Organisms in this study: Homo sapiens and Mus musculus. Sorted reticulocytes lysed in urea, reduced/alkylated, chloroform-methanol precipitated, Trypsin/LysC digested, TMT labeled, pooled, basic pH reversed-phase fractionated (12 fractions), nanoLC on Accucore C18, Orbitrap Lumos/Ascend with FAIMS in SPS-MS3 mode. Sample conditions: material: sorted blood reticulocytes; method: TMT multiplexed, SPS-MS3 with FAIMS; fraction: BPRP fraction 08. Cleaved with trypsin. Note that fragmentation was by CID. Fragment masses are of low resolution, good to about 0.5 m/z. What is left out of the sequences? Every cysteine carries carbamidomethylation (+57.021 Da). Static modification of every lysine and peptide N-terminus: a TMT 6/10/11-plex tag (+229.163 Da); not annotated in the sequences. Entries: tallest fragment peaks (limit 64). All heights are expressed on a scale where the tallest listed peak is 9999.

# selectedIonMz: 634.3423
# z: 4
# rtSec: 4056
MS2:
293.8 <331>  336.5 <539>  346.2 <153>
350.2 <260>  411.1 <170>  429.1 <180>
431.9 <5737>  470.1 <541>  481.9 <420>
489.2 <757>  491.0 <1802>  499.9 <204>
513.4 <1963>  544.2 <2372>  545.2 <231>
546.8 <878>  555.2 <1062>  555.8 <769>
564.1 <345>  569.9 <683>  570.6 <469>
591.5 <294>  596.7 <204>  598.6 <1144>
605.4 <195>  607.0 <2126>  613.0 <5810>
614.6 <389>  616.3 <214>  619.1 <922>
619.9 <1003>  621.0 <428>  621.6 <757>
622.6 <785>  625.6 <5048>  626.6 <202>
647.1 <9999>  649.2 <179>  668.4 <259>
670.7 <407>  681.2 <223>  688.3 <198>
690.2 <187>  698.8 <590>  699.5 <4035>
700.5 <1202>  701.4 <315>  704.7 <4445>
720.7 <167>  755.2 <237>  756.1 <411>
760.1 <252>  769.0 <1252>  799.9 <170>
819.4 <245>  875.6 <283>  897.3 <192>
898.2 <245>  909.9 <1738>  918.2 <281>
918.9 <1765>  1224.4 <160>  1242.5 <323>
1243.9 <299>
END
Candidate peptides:
  VCPLPTTEDPGLPFHPNGK | 0.99
Mods: only the fixed ones; Explained intensity: 60%; Cleavages seen: 8 of 18; Organism: Mus musculus; Measured neutral mass: 2533.340 Da; Order taken from the database: V1-C2, P3-L4, P5-T6, L12-K19
Peak annotations: 431.9 y10 3+; 489.2 b2; 513.4 y7 2+ or y12 3+; 546.8 y13 3+; 569.9 y8 2+; 598.6 y9 2+; 613.0 y15 3+ or b9-H2O 2+; 647.1 y10 2+; 699.5 b4; 700.5 b4 M+1; 704.7 y11 2+; 769.0 y12 2+; 819.4 y13 2+; 909.9 y15-H2O 2+ or y15-NH3 2+; 918.9 y15 2+; 1242.5 b9